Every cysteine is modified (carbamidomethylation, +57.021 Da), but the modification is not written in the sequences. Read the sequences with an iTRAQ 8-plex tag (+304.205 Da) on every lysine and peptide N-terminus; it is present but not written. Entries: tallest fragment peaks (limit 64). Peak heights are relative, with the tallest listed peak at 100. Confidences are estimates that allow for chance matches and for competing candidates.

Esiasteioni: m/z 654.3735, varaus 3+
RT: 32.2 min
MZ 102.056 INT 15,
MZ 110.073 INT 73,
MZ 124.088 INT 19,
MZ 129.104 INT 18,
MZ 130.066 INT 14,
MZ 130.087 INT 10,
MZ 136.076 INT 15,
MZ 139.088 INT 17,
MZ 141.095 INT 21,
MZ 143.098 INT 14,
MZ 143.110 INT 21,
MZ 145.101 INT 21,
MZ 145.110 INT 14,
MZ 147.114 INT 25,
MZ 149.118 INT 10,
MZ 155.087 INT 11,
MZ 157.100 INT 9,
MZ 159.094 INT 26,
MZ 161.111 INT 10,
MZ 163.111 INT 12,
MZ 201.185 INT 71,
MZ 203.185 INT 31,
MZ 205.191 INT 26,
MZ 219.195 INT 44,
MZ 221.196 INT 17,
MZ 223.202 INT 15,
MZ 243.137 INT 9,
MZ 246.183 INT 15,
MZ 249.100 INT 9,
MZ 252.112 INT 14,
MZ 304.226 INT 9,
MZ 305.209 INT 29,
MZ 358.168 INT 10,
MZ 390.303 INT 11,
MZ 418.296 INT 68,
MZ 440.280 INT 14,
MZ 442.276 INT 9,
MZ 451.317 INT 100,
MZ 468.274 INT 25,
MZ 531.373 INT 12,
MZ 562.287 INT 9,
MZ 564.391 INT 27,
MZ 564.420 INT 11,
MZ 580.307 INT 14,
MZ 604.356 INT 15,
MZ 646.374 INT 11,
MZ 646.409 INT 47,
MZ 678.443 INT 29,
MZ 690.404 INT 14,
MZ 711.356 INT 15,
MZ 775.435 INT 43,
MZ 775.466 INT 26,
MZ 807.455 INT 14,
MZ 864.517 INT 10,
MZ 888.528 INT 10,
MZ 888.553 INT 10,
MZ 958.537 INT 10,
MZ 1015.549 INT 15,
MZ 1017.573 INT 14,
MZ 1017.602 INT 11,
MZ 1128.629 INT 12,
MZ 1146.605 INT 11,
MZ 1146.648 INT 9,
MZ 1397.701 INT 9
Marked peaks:
451.317  y1
564.391  y2
678.443  y3
418.296  b1
531.373  b2
646.409  b3
775.435  b4
888.528  b5
1017.573  b6
1146.605  b7
1397.701  b9
1128.629  b7-H2O
390.303  a1
102.056  immonium E
110.073  immonium H
305.209  tag ion
Peptide call: ILDEIEEHNIK
Chance of being right: 0.99
Next best: none
Modifications: only the fixed ones
Chemical formula: C73[13C]14H145N21[15N]2O27
Mass error: -5.3 ppm
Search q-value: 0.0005
From protein: Septin (SEPTIN2, A0ABI7XG04)
Organism: Felis catus
Precursor neutral mass: 1960.099 Da

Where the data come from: The sample analysed here came from Felis catus. The sample: time: 7 days post-infection. The digesting enzyme was trypsin. Note that the instrument was TripleTOF 5600.